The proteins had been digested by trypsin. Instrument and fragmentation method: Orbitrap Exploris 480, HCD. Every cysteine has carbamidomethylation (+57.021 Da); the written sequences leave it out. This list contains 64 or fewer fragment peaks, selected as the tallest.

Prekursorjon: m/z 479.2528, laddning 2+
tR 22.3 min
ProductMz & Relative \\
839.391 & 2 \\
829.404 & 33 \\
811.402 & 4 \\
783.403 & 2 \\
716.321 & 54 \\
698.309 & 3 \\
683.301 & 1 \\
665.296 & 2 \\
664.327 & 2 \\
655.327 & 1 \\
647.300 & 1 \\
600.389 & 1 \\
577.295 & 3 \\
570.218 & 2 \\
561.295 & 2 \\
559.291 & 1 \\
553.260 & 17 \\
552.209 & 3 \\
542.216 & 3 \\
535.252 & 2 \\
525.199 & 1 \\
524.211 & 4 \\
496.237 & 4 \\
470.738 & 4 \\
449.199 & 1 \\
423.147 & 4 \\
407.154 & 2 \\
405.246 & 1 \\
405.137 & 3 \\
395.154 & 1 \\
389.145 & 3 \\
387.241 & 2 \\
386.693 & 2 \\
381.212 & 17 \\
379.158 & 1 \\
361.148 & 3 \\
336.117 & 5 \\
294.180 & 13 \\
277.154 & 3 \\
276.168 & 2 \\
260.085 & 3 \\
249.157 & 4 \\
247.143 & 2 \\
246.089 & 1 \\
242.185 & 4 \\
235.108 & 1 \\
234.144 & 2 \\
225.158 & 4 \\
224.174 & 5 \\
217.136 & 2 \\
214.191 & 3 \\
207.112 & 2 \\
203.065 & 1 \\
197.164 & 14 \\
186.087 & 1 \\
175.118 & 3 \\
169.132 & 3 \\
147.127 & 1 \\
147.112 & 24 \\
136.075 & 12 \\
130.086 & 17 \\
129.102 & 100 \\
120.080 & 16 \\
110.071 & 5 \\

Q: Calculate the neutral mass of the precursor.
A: 956.491 Da, from (m/z − 1.00728) × 2.

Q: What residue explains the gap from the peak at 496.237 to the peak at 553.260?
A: Observed 57.023, residue mass 57.021, matched to glycine (G).

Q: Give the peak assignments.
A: 147.112 (y1 +K), 294.180 (y2 +F), 381.212 (y3 +S), 496.237 (y4 +D), 553.260 (y5 +G), 716.321 (y6 +Y), 829.404 (y7 +L), 242.185 (b2 +KL), 405.246 (b3 +Y), 577.295 (b5 +GD), 664.327 (b6 +S), 811.402 (b7 +F), 129.102 (y1-H2O), 130.086 (y1-NH3), 276.168 (y2-H2O), 277.154 (y2-NH3), 535.252 (y5-H2O), 698.309 (y6-H2O), 224.174 (b2-H2O), 225.158 (b2-NH3), 387.241 (b3-H2O), 647.300 (b6-NH3), 214.191 (a2), 783.403 (a7), 470.738 (precursor-NH3 2+), 203.065 (internal-DS), 207.112 (internal-SF-CO), 235.108 (internal-SF), 260.085 (internal-GDS), 336.117 (internal-YGD), 407.154 (internal-GDSF), 423.147 (internal-YGDS), 449.199 (internal-LYGD), 120.080 (F immonium), 136.075 (Y immonium)

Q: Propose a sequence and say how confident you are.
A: KLYGDSFK, firm

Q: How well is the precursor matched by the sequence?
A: Against the calculated m/z of 479.2556, the error is -5.9 ppm.

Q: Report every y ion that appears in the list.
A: y1, y2, y3, y4, y5, y6 and y7.

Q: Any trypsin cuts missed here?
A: Missed cleavage count: 1; located after K1.

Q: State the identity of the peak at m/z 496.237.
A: The m/z 496.237 peak is y4, meaning the last 4 residues (DSFK), charge 1+.